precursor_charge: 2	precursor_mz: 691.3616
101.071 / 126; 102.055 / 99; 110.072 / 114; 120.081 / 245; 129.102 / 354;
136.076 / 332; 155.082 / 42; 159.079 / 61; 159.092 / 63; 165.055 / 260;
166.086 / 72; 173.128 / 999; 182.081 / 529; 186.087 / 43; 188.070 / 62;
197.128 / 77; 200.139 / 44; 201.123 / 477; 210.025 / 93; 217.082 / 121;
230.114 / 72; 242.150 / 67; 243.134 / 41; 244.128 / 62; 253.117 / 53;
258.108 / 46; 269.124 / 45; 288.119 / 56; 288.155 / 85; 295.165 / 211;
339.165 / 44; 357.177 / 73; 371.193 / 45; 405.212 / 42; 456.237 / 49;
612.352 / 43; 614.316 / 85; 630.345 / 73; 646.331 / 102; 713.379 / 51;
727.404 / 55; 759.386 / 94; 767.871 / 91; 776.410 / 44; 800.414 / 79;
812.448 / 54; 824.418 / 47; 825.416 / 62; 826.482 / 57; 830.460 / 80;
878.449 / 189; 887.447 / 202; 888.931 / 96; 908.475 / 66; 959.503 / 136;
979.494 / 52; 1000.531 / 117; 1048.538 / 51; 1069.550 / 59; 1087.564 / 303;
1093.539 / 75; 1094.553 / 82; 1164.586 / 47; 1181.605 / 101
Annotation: 173.13 -> a2 | 182.08 -> y1 | 201.12 -> b2 | 136.08 -> imm(Y) | 1087.56 -> b10 | 295.17 -> y2 | 959.50 -> b9 | 101.07 -> imm(Q) | 1181.61 -> y10 | 102.06 -> imm(E) | 288.16 -> b3 | 830.46 -> b8 | 357.18 -> b4-H2O | 230.11 -> internal EQ-CO | 242.15 -> internal QI | 908.48 -> y7 | 244.13 -> internal DK | 1069.55 -> b10-H2O | 812.45 -> b8-H2O | 1164.59 -> y10-NH3 | 258.11 -> internal EQ | 371.19 -> internal LEQ | 405.21 -> y3-H2O | 243.13 -> internal LE
Best match: SLSSVDKLEQIY (prob. 99%)
Mods: none | Theoretical neutral mass: 1380.7137 Da | Precursor error: -3.6 ppm | Matched intensity: 53% | Protein: WD repeat domain phosphoinositide-interacting protein 2 (WIPI2, Q9Y4P8) | Position in protein: 57-68 | Taxon: Homo sapiens | Observed mass: 1380.709 Da

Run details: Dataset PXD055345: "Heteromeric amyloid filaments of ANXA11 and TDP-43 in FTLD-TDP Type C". The sample material stems from Homo sapiens. Experimental condition: material: prefrontal cortex, sarkosyl-insoluble filament extract; clinical group: FTLD-TDP type C; extract: sarkosyl-insoluble, chymotrypsin digest; fraction: 3. Enzyme used for proteolysis: chymotrypsin. Spectra were recorded on Q Exactive Plus using HCD fragmentation.